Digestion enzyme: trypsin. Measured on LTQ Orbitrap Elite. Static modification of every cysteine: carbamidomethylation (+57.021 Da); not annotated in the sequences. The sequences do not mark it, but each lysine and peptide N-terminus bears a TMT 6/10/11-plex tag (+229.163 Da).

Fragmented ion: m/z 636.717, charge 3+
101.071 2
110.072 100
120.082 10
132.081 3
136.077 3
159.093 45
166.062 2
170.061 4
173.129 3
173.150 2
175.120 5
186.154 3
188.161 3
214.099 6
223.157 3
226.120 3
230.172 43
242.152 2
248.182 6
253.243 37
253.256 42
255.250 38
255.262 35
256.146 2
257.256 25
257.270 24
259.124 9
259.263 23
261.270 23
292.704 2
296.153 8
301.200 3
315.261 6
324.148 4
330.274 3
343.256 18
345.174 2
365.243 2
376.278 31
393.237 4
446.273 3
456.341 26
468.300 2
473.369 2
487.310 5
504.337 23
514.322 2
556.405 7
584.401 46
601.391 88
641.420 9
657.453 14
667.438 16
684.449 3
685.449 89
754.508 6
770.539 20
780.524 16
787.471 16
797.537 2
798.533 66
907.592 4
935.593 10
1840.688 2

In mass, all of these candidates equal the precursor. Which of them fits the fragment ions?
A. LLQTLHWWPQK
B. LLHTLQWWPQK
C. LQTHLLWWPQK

Candidate A. b and y ions matched in the spectrum: 12 for A, 9 for B and 8 for C.

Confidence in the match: 99%
Interpreted peaks: 101.071 imm Q, 110.072 imm H, 159.093 imm W, 226.120 PQ internal, 230.172 intact tag, 242.152 LQ internal, 296.153 HW-CO internal, 301.200 y3^2, 315.261 a1, 324.148 HW internal, 343.256 b1, 376.278 y1, 456.341 b2, 468.300 b6^2, 487.310 y2-NH3, 504.337 y2, 556.405 a3, 584.401 b3, 601.391 y3, 657.453 a4, 667.438 b4-H2O, 685.449 b4, 770.539 a5, 780.524 b5-H2O, 787.471 y4, 798.533 b5, 907.592 a6, 935.593 b6